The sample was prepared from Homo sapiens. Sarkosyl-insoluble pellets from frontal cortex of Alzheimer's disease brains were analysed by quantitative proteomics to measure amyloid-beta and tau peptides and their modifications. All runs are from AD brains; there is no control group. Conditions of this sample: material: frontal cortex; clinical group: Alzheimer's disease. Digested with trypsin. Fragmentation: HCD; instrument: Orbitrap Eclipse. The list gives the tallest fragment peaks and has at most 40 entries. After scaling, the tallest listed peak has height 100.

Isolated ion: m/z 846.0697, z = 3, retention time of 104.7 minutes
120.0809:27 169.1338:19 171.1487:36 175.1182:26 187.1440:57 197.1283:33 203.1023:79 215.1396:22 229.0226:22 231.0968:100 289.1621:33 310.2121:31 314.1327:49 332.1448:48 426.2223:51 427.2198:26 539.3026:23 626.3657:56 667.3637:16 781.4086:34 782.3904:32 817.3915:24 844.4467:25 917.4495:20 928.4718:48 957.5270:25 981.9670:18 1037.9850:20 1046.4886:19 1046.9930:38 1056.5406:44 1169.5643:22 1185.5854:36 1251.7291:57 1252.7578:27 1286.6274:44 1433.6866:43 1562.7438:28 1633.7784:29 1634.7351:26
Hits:
1. TETIEESLAEFTEQFNQLHNR (0.99)
Modifications: none; Error: -0.2 ppm; Share of listed intensity explained: 73%; Backbone bonds with an ion: 18 of 20; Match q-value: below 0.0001; Protein's organism: Homo sapiens; Observed mass: 2535.187 Da
Fragment matches: 120.0809 [imm. F], 175.1182 [y(1)], 187.1440 [internal TI-CO], 197.1283 [internal TI-H2O], 203.1023 [a(2)], 215.1396 [internal TI], 231.0968 [b(2)], 289.1621 [y(2)], 314.1327 [b(3)-H2O], 332.1448 [b(3)], 426.2223 [y(3)], 427.2198 [b(4)-H2O], 539.3026 [y(4)], 667.3637 [y(5)], 781.4086 [y(6)], 817.3915 [y(13) 2+], 917.4495 [y(15) 2+], 928.4718 [y(7)], 981.9670 [y(16) 2+], 1037.9850 [y(17)-NH3 2+], 1046.4886 [y(17) 2+], 1046.9930 [y(17) 2+ isotope], 1056.5406 [y(8)], 1185.5854 [y(9)], 1286.6274 [y(10)], 1433.6866 [y(11)], 1562.7438 [y(12)], 1633.7784 [y(13)]